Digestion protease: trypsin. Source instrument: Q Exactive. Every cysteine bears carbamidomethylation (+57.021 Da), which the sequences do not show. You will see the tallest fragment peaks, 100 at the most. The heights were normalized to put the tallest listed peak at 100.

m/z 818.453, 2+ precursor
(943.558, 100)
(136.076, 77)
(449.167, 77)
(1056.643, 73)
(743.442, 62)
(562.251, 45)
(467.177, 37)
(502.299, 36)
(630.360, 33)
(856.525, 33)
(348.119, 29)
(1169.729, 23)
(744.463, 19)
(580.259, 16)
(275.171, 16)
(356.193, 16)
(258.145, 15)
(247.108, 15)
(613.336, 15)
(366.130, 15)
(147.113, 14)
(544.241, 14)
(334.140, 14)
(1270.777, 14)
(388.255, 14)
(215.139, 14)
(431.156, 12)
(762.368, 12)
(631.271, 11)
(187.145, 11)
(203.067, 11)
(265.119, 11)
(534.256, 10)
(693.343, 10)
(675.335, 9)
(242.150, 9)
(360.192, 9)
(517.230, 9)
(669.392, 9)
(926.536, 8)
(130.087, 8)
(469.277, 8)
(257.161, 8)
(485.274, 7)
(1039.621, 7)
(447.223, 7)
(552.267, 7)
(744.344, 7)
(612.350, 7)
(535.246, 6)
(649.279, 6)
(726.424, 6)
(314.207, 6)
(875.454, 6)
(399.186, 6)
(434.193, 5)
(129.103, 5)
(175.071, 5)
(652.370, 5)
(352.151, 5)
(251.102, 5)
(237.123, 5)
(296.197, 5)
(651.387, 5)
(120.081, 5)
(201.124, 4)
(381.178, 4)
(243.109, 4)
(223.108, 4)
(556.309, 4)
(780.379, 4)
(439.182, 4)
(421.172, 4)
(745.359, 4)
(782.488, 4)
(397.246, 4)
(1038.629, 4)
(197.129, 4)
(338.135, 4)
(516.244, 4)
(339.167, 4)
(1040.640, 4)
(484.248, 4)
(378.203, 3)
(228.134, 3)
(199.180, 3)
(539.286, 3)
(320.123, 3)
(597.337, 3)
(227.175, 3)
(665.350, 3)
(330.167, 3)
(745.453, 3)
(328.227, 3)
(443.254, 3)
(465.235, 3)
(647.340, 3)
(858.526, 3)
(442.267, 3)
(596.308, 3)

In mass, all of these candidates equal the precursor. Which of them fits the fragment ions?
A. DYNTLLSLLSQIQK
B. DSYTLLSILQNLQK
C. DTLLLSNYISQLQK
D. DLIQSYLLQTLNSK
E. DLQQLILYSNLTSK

Answer: B

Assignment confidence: firm, 99%
Fragment annotation: y1 147.113, y2 275.171, y3 388.255, y4 502.299, y5 630.360, y6 743.442, y7 856.525, y8 943.558, y9 1056.643, y10 1169.729, y11 1270.777, b2 203.067, b3 366.130, b4 467.177, b5 580.259, b6 693.343, b7 780.379, y1-H2O 129.103, y1-NH3 130.087, y2-H2O 257.161, y2-NH3 258.145, y4-NH3 485.274, y5-NH3 613.336, y8-NH3 926.536, y9-H2O 1038.629, y9-NH3 1039.621, b3-H2O 348.119, b4-H2O 449.167, b5-H2O 562.251, b6-H2O 675.335, b7-H2O 762.368, b8-H2O 875.454, a2 175.071, a3 338.135, a4 439.182, a5 552.267, a6 665.350, internal TL-CO 187.145, internal TL-H2O 197.129, internal LL-CO 199.180, internal LS 201.124, internal TL 215.139, internal SY-CO 223.108, internal LL 227.175, internal NL 228.134, internal YT-CO 237.123, internal LQ 242.150, internal QN 243.109, internal YT-H2O 247.108, internal SY 251.102, internal YT 265.119, internal LLS-H2O 296.197, internal LLS 314.207, internal TLL 328.227, internal SYT-H2O 334.140, internal SYT 352.151, internal LQN 356.193, internal YTL-H2O 360.192, internal YTL 378.203, internal SILQ 442.267, internal SYTL 465.235, internal ILQN 469.277, internal QNLQ 484.248, imm Y 136.076, y9-NH3 13C 1040.640